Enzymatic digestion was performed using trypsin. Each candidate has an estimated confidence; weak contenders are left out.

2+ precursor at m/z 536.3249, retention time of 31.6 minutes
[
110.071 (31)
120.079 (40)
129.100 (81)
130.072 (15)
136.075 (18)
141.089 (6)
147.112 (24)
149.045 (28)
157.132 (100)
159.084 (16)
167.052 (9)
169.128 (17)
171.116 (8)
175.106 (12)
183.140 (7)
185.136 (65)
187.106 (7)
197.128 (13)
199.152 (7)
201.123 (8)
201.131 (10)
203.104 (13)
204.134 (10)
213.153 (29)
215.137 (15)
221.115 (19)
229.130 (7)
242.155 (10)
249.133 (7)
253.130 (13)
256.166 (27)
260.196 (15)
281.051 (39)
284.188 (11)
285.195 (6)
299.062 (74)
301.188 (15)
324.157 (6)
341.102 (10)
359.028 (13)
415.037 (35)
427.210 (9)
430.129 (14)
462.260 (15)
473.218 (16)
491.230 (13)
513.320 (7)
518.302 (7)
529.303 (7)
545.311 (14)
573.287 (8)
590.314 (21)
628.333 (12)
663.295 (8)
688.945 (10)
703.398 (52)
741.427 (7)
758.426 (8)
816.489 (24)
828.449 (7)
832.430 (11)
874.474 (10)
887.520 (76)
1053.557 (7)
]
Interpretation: AIAIIQSDLK
ID confidence: 99%
Modified residues: none
Elemental formula: C48H86N12O15
Monoisotopic mass: 1070.6336 Da
Precursor error: +1.6 ppm
Share of listed intensity explained: 29%
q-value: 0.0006
Specificity: one end was not made by the enzyme
Fragment assignments:
- 157.132: a2
- 887.520: y8
- 703.398: y6
- 256.166: b3
- 147.112: y1
- 816.489: y7
- 590.314: y5
- 462.260: y4
- 260.196: y2
- 573.287: y5-NH3